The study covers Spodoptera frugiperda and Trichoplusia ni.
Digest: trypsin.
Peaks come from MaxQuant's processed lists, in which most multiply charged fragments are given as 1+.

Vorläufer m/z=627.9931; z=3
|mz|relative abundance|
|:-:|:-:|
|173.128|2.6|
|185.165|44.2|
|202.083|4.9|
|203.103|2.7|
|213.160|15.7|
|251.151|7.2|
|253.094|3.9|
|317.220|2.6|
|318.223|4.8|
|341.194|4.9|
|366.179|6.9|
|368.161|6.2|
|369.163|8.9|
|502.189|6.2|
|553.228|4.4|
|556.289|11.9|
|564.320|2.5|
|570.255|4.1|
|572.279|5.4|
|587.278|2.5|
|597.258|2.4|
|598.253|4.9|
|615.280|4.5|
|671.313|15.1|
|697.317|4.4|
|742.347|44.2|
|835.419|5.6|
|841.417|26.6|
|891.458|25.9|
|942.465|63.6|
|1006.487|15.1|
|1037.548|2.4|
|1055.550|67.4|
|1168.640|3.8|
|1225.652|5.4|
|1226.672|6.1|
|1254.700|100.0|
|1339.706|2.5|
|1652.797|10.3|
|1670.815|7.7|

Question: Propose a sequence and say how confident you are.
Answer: IVSNENGIITVAN(+0.98)SQGHK
How sure: high

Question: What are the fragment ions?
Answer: 341.194 -> y3 | 556.289 -> y5 | 671.313 -> y6 | 742.347 -> y7 | 841.417 -> y8 | 942.465 -> y9 | 1055.550 -> y10 | 1168.640 -> y11 | 1225.652 -> y12 | 1339.706 -> y13 | 835.419 -> y16++ | 213.160 -> b2 | 1037.548 -> y10-H2O | 1652.797 -> y16-NH3 | 697.317 -> b7-NH3 | 185.165 -> a2 | 202.083 -> SN internal